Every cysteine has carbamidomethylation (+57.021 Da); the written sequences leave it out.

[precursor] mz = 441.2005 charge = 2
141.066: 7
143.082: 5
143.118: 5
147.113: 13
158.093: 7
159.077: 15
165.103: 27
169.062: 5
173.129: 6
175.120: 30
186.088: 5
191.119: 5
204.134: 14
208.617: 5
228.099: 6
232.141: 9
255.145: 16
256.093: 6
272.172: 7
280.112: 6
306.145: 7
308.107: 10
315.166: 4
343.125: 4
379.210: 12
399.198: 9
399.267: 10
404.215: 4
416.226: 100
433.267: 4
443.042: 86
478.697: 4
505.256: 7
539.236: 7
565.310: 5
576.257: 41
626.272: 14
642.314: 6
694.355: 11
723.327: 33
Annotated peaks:
- 141.07: b2-H2O+
- 158.09: y1-NH3+
- 159.08: b2+
- 175.12: y1+
- 208.62: y4++
- 280.11: int FC-CO
- 306.15: b3+
- 308.11: int FC
- 399.20: y4-NH3+
- 416.23: y4+
- 576.26: y5+
- 723.33: y6+
Possible identities:
#1 SAFCPGSR, 0.95
Modified residues: only the fixed ones
Bonds covered: 4 of 7
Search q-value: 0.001
From protein: Uncharacterized protein (CHLRE_11g467725v5, A8JEF5)
Residues: 111-118
Observed mass: 880.386 Da
Residues whose order the peaks leave open: S1-A2, P5-S7

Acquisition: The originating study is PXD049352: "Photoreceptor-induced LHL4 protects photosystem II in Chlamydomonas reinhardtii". Sampled organism(s): Chlamydomonas reinhardtii. Digestion: trypsin. Data acquired on Orbitrap Exploris 480.